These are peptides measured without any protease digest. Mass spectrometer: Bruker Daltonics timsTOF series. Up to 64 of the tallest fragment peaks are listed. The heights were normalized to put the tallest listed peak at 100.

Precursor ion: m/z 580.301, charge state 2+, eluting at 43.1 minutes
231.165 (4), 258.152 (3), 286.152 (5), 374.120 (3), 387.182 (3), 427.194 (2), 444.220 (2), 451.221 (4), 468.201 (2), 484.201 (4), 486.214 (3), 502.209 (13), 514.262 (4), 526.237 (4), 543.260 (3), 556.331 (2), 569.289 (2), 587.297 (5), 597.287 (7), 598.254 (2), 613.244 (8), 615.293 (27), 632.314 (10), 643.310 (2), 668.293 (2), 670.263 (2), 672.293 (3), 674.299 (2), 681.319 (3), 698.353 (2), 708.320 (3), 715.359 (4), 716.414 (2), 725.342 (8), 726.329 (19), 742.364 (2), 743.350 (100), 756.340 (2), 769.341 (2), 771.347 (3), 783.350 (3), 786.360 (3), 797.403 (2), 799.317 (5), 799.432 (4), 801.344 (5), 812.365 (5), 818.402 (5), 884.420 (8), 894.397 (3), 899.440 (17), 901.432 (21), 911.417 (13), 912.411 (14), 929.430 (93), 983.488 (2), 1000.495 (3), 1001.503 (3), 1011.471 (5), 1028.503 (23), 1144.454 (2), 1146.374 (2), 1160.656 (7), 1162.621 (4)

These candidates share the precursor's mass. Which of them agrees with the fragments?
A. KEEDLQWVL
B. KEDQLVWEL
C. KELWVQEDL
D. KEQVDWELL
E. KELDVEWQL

It's A: KEEDLQWVL. Matched ions (b and y): 7 for A, 3 for B, 2 for C, 3 for D and 2 for E.

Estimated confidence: confident, 99%
Fragment matches:
| m/z | ion |
|---|---|
| 743.35 | b6+ |
| 929.43 | b7+ |
| 615.29 | b5+ |
| 1028.50 | b8+ |
| 901.43 | a7+ |
| 726.33 | b6-NH3+ |
| 912.41 | b7-NH3+ |
| 911.42 | b7-H2O+ |
| 502.21 | b4+ |
| 725.34 | b6-H2O+ |
| 597.29 | b5-H2O+ |
| 587.30 | a5+ |
| 1011.47 | b8-NH3+ |
| 286.15 | internal WV |
| 715.36 | a6+ |
| 484.20 | b4-H2O+ |
| 231.17 | y2+ |
| 1001.50 | a8+ isotope |
| 387.18 | b3+ |
| 1000.50 | a8+ |
| 486.21 | internal EDLQ |
| 374.12 | internal EED |
| 598.25 | b5-NH3+ |